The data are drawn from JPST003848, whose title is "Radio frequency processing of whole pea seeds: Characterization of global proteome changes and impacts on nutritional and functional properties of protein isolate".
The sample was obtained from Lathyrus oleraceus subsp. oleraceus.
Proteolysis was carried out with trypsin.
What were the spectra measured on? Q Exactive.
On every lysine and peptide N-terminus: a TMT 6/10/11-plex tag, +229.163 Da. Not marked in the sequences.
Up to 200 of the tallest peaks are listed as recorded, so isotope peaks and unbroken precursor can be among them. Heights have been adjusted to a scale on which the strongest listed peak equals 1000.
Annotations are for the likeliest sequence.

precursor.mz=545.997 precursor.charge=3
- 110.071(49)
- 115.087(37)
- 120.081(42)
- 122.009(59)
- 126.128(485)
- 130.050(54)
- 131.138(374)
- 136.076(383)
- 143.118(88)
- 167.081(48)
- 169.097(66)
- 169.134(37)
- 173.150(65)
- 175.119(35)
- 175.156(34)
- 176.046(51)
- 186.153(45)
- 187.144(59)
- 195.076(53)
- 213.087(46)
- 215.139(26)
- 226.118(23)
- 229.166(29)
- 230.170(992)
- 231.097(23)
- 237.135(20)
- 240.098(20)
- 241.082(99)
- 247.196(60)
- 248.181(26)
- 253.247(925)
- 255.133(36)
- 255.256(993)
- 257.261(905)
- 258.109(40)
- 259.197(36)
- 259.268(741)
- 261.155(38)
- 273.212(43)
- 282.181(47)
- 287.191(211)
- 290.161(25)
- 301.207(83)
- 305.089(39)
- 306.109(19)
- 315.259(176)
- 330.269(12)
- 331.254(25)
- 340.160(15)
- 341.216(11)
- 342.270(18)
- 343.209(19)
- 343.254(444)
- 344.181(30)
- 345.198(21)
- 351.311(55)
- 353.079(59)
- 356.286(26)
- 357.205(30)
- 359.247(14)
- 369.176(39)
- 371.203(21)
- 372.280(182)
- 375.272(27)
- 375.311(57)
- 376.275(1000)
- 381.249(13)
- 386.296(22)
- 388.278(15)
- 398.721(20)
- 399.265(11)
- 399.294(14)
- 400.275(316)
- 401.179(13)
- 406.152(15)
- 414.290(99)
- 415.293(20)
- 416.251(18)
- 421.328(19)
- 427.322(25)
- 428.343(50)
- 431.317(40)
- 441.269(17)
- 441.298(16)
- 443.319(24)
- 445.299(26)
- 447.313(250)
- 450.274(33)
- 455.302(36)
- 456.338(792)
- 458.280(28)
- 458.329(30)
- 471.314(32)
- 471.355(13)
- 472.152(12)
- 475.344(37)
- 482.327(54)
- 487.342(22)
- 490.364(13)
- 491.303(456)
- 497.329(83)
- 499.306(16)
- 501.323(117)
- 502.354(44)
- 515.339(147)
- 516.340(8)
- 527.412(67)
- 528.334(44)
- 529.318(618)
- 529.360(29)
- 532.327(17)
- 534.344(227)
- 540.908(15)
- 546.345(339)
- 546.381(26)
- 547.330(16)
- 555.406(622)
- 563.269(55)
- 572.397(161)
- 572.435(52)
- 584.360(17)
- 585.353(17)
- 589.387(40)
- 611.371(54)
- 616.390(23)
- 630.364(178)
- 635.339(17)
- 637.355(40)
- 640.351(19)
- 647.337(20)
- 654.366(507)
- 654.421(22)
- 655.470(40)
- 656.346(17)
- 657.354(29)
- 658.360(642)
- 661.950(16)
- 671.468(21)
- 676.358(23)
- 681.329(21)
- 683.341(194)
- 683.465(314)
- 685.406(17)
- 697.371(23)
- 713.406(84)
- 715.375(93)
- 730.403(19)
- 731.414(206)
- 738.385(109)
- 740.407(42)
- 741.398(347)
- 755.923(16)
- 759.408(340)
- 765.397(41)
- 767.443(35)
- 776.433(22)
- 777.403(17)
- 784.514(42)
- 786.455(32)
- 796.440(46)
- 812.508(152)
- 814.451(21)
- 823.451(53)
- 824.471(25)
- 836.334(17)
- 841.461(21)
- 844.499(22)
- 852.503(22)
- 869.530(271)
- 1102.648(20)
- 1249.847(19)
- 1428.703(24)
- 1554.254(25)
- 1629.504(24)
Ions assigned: 376.28: y1+ +K; 491.30: y2+ +D; 654.37: y3+ +Y; 767.44: y4+ +I; 824.47: y5+ +G; 343.25: b1+ +I; 456.34: b2+ +L; 555.41: b3+ +V; 683.47: b4+ +Q; 812.51: b5+ +E; 869.53: b6+ +G; 359.25: y1-NH3+; 852.50: b6-NH3+; 315.26: a1+; 428.34: a2+; 527.41: a3+; 655.47: a4+; 784.51: a5+; 341.22: int. LVQ; 136.08: Y immonium; 230.17: tag ion; 126.13: reporter; 131.14: reporter
Candidate: ILVQEGIYDK - high
Mods: only the fixed ones
Elemental formula: C70[13C]8H128N14[15N]2O21
Explained intensity: 37%
Backbone bonds with an ion: 9 of 9
Protein match: Succinate-semialdehyde dehydrogenase (KIW84_010327, A0A9D4YJN2)
Species: Pisum sativum